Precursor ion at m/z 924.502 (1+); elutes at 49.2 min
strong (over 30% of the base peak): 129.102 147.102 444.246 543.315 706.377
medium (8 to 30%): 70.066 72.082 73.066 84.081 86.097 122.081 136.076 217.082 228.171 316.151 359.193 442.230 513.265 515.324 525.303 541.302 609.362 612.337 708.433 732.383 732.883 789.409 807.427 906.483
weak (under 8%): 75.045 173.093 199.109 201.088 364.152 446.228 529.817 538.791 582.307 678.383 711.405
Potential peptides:
- TDVKVYTV | confident, 99%
Calculated mass: 923.4964 Da
Matched intensity: 53%
Bond coverage: 6 of 7
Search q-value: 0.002
Order not fixed by the main ion series: T1-D2
Labelled peaks: 609.362 (y5), 708.433 (y6), 217.082 (b2), 316.151 (b3), 444.246 (b4), 543.315 (b5), 706.377 (b6), 807.427 (b7), 525.303 (b5-H2O), 789.409 (b7-H2O), 678.383 (a6), 228.171 (internal VK), 72.082 (immonium V), 84.081 (immonium K-NH3), 136.076 (immonium Y)

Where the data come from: Origin (species): Homo sapiens. Conditions of this sample: strain: HMy2.C1R transfected with HLA-B*40:02; material: B lymphoblastoid cells; extract: HLA class I-bound peptides (W6/32 immunoaffinity, acid elution). No protease was used to prepare these peptides. Fragmentation by HCD; spectra measured on Q Exactive.